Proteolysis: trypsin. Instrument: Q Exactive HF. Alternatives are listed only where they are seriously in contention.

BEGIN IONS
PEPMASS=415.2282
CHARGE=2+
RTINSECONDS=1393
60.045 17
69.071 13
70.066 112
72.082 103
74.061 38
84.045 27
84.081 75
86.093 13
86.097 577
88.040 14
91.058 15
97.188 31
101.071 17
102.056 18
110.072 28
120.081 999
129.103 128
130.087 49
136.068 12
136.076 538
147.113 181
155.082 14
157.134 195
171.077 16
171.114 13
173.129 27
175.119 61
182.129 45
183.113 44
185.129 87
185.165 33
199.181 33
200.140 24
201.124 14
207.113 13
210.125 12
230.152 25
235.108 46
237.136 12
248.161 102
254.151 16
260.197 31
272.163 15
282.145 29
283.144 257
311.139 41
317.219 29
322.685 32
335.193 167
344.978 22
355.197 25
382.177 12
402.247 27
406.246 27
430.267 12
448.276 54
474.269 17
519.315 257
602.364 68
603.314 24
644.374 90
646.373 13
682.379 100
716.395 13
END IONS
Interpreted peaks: {"y1+": 147.113, "y2+": 248.161, "y3+": 335.193, "y4+": 448.276, "y5+": 519.315, "y6+": 682.379, "b2+": 311.139, "b3+": 382.177, "y1-H2O+": 129.103, "y1-NH3+": 130.087, "y2-H2O+": 230.152, "y4-H2O+": 430.267, "a2+": 283.144, "int(AL-CO)": 157.134, "int(LS-CO)": 173.129, "int(LS-H2O)": 183.113, "int(AL)": 185.129, "int(LS)": 201.124, "int(YA-CO)": 207.113, "int(YA)": 235.108, "int(ALS-H2O)": 254.151, "int(ALS)": 272.163, "S immonium": 60.045, "T immonium": 74.061, "K-NH3 immonium": 84.081, "L/I immonium": 86.097, "F immonium": 120.081, "Y immonium": 136.076}
Putative peptide: FYALSTK 99%
PTMs: none
Chemical formula: C40H60N8O11
Calculated mass: 828.4382 Da
Explained intensity: 79%
Backbone bonds with an ion: 6 of 6
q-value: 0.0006